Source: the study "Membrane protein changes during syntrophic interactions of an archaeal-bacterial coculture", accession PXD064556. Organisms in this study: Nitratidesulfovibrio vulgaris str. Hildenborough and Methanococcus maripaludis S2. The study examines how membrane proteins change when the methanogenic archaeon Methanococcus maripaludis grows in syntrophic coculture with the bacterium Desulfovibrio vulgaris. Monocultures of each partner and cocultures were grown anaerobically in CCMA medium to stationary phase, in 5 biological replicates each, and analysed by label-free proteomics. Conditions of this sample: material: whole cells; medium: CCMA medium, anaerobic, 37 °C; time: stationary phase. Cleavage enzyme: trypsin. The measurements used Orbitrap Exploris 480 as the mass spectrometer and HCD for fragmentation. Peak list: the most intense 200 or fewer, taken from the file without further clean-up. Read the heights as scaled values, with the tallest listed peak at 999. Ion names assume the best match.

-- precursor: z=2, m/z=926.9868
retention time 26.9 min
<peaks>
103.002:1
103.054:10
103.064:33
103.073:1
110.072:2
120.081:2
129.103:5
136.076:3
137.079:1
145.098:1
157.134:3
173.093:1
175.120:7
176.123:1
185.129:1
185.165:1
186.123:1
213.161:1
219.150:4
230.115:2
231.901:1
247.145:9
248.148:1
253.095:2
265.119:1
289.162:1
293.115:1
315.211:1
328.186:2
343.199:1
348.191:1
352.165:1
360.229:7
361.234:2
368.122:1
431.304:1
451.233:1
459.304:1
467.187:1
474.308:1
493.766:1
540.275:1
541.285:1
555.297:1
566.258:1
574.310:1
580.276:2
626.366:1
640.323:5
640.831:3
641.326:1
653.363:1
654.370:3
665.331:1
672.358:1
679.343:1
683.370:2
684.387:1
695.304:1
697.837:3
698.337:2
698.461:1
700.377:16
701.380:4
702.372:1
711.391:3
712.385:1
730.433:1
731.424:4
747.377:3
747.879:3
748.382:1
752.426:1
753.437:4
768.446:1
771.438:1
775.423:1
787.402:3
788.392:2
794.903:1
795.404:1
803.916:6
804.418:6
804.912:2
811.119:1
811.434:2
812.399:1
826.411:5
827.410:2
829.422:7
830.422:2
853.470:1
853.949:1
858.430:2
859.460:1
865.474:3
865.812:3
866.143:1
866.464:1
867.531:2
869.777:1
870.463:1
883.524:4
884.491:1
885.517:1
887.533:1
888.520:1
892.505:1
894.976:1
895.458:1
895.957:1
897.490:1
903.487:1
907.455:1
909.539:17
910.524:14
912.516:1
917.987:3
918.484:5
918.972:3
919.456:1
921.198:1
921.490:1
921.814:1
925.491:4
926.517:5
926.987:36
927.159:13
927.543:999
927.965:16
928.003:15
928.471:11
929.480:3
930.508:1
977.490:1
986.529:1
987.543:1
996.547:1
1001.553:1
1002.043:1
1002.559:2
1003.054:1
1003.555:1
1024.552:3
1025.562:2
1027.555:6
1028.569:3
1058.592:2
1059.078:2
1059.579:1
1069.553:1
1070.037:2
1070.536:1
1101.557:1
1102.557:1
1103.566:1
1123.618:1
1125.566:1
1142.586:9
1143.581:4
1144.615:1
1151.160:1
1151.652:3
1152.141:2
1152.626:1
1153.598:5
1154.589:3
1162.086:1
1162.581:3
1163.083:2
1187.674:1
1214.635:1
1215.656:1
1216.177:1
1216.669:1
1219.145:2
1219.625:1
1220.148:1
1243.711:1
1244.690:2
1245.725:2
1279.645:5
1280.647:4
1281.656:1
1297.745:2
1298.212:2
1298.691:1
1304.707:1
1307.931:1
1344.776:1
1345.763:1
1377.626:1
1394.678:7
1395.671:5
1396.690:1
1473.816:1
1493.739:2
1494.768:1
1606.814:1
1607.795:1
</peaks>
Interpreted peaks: H immonium (110.072); F immonium (120.081); y(1) (175.120); y(1) isotope (176.123); a(2) (219.150); b(2) (247.145); b(2) isotope (248.148); y(2) (289.162); int. LVD (328.186); int. VDH (352.165); b(3) (360.229); b(3) isotope (361.234); int. DHD (368.122); a(4) (431.304); int. HDVV (451.233); b(4) (459.304); int. VDHD (467.187); y(11)(2+) (640.323); y(12)(2+) (697.837); y(12)(2+) isotope (698.337); y(6) (700.377); y(6) isotope (701.380); b(6) (711.391); y(13)(2+) (747.377); y(13)(2+) isotope (747.879); y(13)(2+) 2nd isotope (748.382); y(14)-H2O(2+) (794.903); y(14)-NH3(2+) (795.404); y(14)(2+) (803.916); y(14)(2+) isotope (804.418); y(7)-NH3 (812.399); b(7) (826.411); b(7) isotope (827.410); y(7) (829.422); y(7) isotope (830.422); parent-H2O(2+) (917.987); parent-NH3(2+) (918.484); parent(2+) (926.987); b(9) (1024.552); b(9) isotope (1025.562); y(9) (1027.555); y(10)-NH3 (1125.566); y(10) (1142.586); y(10) isotope (1143.581); b(10) (1153.598); y(11) (1279.645); y(11) isotope (1280.647); y(11) 2nd isotope (1281.656); y(12)-NH3 (1377.626); y(12) (1394.678); y(12) isotope (1395.671); y(13) (1493.739); y(14) (1606.814)
Assignment: FVLVDHDVVEPSNLNR [almost certain, 99%]
Modified residues: none
Elemental formula: C82H129N23O26
Intensity explained: 14%
Cleavages seen: 10 of 15
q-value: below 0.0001
Protein match: ThiF family protein (DVU_2092, Q72AA5)
Taxon: Nitratidesulfovibrio vulgaris
Measured neutral mass: 1851.959 Da
Likely co-fragmented peptide: AIYEGKITNWKEVGGKDEAIVVISR (3+), giving b(2) (185.129); b(3) (348.191); y(4) (474.308); y(12) (1243.711); b(11) (1304.707)